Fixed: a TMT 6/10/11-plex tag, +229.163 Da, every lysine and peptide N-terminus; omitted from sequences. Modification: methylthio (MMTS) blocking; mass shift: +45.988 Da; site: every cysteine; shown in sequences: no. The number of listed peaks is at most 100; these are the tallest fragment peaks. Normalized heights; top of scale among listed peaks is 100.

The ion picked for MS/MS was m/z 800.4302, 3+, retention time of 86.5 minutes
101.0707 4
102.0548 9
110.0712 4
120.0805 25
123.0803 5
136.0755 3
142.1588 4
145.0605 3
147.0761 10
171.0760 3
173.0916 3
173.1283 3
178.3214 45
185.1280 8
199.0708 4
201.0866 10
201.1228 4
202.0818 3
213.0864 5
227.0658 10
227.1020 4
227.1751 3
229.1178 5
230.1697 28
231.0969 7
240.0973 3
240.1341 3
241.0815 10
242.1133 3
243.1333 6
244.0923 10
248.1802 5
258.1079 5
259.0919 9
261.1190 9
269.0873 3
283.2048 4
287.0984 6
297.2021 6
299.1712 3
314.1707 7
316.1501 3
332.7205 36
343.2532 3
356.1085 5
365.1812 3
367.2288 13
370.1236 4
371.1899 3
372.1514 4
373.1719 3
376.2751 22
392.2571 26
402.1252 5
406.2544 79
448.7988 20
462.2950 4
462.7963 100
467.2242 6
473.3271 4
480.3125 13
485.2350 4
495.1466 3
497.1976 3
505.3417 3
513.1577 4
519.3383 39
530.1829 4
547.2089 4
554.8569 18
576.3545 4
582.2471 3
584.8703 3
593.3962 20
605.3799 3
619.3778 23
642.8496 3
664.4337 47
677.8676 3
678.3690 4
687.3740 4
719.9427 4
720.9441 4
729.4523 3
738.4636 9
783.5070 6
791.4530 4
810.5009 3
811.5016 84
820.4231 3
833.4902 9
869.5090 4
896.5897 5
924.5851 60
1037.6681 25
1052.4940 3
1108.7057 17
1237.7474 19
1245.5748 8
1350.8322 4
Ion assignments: 147.08 (y_1 +Q), 261.12 (y_2 +N), 547.21 (y_5 +DGN), 367.23 (b_1 +H), 480.31 (b_2 +L), 593.40 (b_3 +L), 297.20 (b_3^2), 664.43 (b_4 +A), 332.72 (b_4^2), 811.50 (b_5 +F), 406.25 (b_5^2), 924.59 (b_6 +L), 462.80 (b_6^2), 1037.67 (b_7 +L), 519.34 (b_7^2), 1108.71 (b_8 +A), 554.86 (b_8^2), 1237.75 (b_9 +E), 619.38 (b_9^2), 1350.83 (b_10 +L), 244.09 (y_2-17), 530.18 (y_5-17), 783.51 (a_5), 896.59 (a_6), 145.06 (internal SG), 173.09 (internal AE-28), 173.13 (internal SI-28), 185.13 (internal LA), 201.09 (internal AE), 201.12 (internal SI), 227.18 (internal LL), 229.12 (internal ID), 243.13 (internal EL), 287.10 (internal DGN), 314.17 (internal LAE), 316.15 (internal SID), 371.19 (internal AELG), 373.17 (internal GSID), 101.07 (Q immonium), 102.05 (E immonium), 110.07 (H immonium), 120.08 (F immonium), 230.17 (whole tag)
Peptide: HLLAFLLAELGTSGSIDGNNQ, very high, 99%
Calculated monoisotopic mass: 2398.2695 Da | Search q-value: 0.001 | Specificity: one end was not made by the enzyme

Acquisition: The sample comes from Mus musculus. Experimental condition: strain: C57BL/6J; material: quadriceps muscle; extract: TiO2 phosphopeptide enrichment (acetyl-lysine flow-through); sex: female; mixed groups: young, aged, aged + Corylin, pooled reference. Enzymatic digestion was performed using trypsin. Acquisition was done on Orbitrap Fusion Lumos.